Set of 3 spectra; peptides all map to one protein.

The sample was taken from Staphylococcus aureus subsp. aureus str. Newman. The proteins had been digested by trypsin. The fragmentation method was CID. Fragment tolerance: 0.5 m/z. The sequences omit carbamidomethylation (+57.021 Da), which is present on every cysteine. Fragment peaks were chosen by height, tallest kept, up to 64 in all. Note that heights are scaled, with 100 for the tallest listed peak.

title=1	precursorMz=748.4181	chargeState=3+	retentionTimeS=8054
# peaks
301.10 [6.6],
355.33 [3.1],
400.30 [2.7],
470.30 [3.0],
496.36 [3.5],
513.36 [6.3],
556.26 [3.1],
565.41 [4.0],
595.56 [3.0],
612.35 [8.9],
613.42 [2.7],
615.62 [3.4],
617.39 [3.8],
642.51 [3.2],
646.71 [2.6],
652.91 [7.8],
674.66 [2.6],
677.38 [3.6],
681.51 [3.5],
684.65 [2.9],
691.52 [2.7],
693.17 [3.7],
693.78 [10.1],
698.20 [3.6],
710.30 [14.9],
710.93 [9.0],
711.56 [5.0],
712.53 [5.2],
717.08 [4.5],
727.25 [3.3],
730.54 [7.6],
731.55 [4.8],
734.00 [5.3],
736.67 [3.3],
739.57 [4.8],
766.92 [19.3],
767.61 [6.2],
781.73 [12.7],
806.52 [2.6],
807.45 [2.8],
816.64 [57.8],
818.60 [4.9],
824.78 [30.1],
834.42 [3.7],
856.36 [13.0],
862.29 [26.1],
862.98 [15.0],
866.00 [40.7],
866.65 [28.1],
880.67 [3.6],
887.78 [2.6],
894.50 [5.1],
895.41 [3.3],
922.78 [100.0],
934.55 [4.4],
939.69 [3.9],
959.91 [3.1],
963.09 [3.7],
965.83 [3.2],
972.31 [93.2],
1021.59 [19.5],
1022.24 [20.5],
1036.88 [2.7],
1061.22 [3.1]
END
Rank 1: SNVVLVVIDAEQGIIEQDK[Label:13C(6)15N(2)]R[Label:13C(6)15N(4)]
Confidence in the match: 0.99
Not ruled out: none
Peak identities: 922.78 is y(16) 2+, 972.31 is y(17) 2+, 816.64 is y(14) 2+, 866.00 is y(15) 2+, 824.78 is b(8), 766.92 is y(13) 2+ or b(15)-H2O 2+, 710.30 is y(12) 2+ or b(14)-H2O 2+, 612.35 is b(6), 652.91 is y(11) 2+, 301.10 is b(3), 513.36 is b(5), 711.56 is b(7), 939.69 is b(9), 617.39 is y(10) 2+, 496.36 is b(5)-NH3, 400.30 is b(4), 613.42 is b(6) iso1

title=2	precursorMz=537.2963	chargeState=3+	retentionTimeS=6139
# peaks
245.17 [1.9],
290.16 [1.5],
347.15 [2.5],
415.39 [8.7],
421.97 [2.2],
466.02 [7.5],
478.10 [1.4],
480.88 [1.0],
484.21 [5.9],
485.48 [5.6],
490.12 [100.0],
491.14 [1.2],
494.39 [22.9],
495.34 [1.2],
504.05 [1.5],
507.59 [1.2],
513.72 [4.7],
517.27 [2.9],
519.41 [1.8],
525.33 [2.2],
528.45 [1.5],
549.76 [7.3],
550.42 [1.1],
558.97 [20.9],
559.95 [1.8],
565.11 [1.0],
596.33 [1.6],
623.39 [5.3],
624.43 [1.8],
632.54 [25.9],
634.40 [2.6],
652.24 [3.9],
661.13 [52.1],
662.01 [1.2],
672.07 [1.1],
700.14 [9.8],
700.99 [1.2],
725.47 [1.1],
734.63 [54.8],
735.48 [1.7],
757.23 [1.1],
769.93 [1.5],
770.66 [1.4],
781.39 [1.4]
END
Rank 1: AAFGFEGTPIHIIAR[Label:13C(6)15N(4)]
Confidence in the match: 0.99
Not ruled out: none
Peak identities: 490.12 is y(13) 3+, 734.63 is y(13) 2+, 661.13 is y(12) 2+, 632.54 is y(11) 2+, 494.39 is b(5) or y(9) 2+, 558.97 is y(10) 2+, 415.39 is y(7) 2+, 466.02 is y(8) 2+, 485.48 is y(9)-H2O 2+, 623.39 is b(6), 347.15 is b(4), 624.43 is b(6) iso1

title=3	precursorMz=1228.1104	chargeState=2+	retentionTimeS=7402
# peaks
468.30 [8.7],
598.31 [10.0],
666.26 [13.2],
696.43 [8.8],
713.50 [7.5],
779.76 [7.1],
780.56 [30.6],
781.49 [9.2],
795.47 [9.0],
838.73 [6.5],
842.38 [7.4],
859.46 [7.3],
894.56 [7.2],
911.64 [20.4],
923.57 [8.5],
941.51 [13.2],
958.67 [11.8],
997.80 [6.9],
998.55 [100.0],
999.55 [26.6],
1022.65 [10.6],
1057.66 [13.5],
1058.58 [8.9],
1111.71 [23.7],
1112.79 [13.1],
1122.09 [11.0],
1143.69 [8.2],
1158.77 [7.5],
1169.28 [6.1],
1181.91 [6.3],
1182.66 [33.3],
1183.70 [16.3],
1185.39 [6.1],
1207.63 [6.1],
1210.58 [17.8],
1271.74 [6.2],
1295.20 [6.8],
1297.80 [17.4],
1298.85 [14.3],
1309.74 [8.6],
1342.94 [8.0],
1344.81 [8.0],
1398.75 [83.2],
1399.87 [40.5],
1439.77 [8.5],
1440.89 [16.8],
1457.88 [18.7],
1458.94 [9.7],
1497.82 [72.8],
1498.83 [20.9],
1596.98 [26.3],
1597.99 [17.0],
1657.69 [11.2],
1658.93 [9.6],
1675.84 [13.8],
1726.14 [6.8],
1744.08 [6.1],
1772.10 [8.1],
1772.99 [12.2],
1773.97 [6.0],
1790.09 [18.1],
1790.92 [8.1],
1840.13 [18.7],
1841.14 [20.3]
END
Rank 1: VQSSTLNEVVTDAISMNPTPTDK[Label:13C(6)15N(2)]
Confidence in the match: 0.99
Not ruled out: none
Peak identities: 998.55 is y(9), 1398.75 is y(13), 1497.82 is y(14), 1399.87 is y(13) iso1, 1182.66 is y(11), 780.56 is y(7), 999.55 is y(9) iso1, 1596.98 is y(15), 1111.71 is y(10), 1498.83 is y(14) iso1, 911.64 is y(8), 1841.14 is y(17) iso1, 1840.13 is y(17), 1457.88 is b(14), 1790.09 is b(17), 1297.80 is y(12), 1597.99 is y(15) iso1, 1440.89 is b(14)-NH3, 1183.70 is y(11) iso1, 1298.85 is y(12) iso1, 1675.84 is b(16), 1057.66 is b(10), 941.51 is b(9)-NH3, 666.26 is y(6), 1112.79 is y(10) iso1, 1772.99 is b(17)-NH3, 958.67 is b(9), 598.31 is b(6)-H2O, 1458.94 is b(14) iso1, 781.49 is y(7) iso1, 1058.58 is b(10) iso1, 468.30 is y(4), 1439.77 is b(14)-H2O, 1790.92 is b(17) iso1, 1772.10 is b(17)-H2O, 1344.81 is b(13), 1158.77 is b(11), 713.50 is b(7)-NH3, 842.38 is b(8)-NH3, 859.46 is b(8), 894.56 is y(8)-NH3, 1726.14 is y(16), 1773.97 is b(17)-NH3 iso1

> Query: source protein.
GTPase Der (der, A6QH24).

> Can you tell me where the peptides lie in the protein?
SNVVLVVIDAEQGIIEQDKR (258-277), VQSSTLNEVVTDAISMNPTPTDK (354-376), AAFGFEGTPIHIIAR (419-433).

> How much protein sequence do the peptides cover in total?
They cover 13% of the protein, 58 of its 436 residues.